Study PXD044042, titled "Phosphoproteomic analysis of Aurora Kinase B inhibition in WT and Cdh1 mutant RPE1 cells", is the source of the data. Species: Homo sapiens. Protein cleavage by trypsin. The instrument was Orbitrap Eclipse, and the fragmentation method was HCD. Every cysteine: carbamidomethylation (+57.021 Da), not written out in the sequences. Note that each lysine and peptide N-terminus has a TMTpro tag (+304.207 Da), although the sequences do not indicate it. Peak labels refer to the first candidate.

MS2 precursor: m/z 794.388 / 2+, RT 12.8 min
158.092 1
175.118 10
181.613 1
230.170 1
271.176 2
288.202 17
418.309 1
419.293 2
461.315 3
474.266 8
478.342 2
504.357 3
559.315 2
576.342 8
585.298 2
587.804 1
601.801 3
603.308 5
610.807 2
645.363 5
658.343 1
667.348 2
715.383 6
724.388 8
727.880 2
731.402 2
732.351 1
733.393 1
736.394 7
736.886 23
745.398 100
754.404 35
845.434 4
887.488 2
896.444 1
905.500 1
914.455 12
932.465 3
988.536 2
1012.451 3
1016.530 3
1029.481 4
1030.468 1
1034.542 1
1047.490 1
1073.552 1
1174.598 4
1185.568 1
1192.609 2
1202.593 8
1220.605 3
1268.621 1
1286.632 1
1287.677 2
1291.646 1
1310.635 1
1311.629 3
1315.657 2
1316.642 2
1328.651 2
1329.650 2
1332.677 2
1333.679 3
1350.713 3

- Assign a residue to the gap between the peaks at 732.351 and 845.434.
  Subtraction gives 113.083, which matches the residue mass of leucine or isoleucine (L/I) (113.084).

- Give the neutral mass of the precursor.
  From (m/z − 1.00728) × 2 we get 1586.761 Da.

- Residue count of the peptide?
  Its length is 10 residues.

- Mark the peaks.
  175.118: y(1) | 288.202: y(2) | 474.266: y(4) | 603.308: y(5) | 732.351: y(6) | 845.434: y(7) | 461.315: b(1) | 576.342: b(2) | 158.092: y(1)-NH3 | 271.176: y(2)-NH3 | 585.298: y(5)-H2O | 914.455: y(8)-H3PO4 | 1029.481: y(9)-H3PO4 | 559.315: b(2)-NH3 | 645.363: b(3)-H3PO4 | 887.488: b(5)-H3PO4 | 1016.530: b(6)-H3PO4 | 1073.552: b(7)-H3PO4 | 1202.593: b(8)-H3PO4 | 601.801: b(8)-H3PO4^2 | 658.343: b(9)-H3PO4^2 | 745.398: prec-H3PO4^2

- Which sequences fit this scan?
  RDS(+79.97)LEEGELR (prob. 0.99)

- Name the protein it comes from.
  Cyclin-dependent kinase 11A (CDK11A, Q9UQ88), residues 45 to 54 (other genes whose proteins hold it: 1).